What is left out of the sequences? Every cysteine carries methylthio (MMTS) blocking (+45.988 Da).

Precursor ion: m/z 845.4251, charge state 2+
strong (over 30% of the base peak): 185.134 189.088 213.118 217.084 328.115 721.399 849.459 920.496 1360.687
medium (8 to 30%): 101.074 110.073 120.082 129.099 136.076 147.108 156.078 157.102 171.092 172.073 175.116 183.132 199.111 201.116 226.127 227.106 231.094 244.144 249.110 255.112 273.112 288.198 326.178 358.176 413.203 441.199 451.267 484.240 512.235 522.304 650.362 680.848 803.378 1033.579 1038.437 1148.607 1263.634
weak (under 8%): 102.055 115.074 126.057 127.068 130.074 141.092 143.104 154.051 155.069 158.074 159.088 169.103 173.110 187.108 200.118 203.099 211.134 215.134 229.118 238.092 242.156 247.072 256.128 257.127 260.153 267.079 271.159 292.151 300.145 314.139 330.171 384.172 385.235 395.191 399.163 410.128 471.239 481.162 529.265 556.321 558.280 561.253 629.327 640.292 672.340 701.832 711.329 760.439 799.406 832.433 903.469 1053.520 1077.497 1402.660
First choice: SEIPDDLAQAQAYIR (confident)
PTMs: none
Calculated monoisotopic mass: 1688.8370 Da
Intensity explained: 50%
Precursor neutral mass: 1688.836 Da
Order not shown by the fragments: S1-E2
Fragment ions:
m/z 217.084: b2
m/z 328.115: int. PDD
m/z 920.496: y8
m/z 1360.687: y12
m/z 849.459: y7
m/z 721.399: y6
m/z 189.088: a2
m/z 175.116: y1
m/z 441.199: int. IPDD
m/z 136.076: imm(Y)
m/z 650.362: y5
m/z 1033.579: y9
m/z 522.304: y4
m/z 680.848: y12^2
m/z 1148.607: y10
m/z 512.235: int. PDDLA
m/z 1263.634: y11
m/z 451.267: y3
m/z 102.055: imm(E)
m/z 640.292: int. PDDLAQ
m/z 229.118: int. DL
m/z 832.433: y7-NH3
m/z 1402.660: b13
m/z 903.469: y8-NH3
m/z 672.340: y12-NH3^2

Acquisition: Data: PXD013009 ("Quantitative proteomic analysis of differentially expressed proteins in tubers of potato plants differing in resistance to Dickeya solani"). The biological material was derived from Solanum tuberosum. The sample: material: tuber tissue. Digest: trypsin. MS used: Q Exactive.